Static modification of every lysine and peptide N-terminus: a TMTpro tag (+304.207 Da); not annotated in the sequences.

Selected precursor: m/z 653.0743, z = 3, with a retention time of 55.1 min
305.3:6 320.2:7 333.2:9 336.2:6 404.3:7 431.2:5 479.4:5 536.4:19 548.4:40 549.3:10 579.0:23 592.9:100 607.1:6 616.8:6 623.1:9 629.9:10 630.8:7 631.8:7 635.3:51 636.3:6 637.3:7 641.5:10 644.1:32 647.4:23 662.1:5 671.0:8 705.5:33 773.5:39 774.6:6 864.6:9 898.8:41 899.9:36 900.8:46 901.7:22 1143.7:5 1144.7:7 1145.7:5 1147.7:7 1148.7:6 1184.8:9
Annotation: 548.4 -> y_2, 773.5 -> y_4, 479.4 -> b_3^2, 536.4 -> b_4^2, 1184.8 -> b_5, 592.9 -> b_5^2, 641.5 -> b_6^2, 705.5 -> b_7^2, 647.4 -> p-18^3, 549.3 -> y_2+i, 774.6 -> y_4+i
Leading candidate: KGYNLPQPK (prob. 98%)
PTMs: only the fixed ones
Formula: C72[13C]21H152N16[15N]6O22
Theoretical neutral mass: 1956.1978 Da
Precursor error: +1.7 ppm
Cleavages seen: 5 of 8
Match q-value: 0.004
From protein: Large ribosomal subunit protein uL4 (RpL4, P09180)
Position in protein: 278-286
Measured neutral mass: 1956.201 Da
Order taken from the database: K1-Y3, P8-K9

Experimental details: The origin of the sample is Drosophila melanogaster. Recorded for this sample: material: larval brain; extract: streptavidin pull-down of biotinylated proteins. Proteins were proteolysed with trypsin. How were the spectra acquired? On Orbitrap Fusion Lumos, using CID. Fragments were measured at unit resolution, so match them within 0.5 m/z.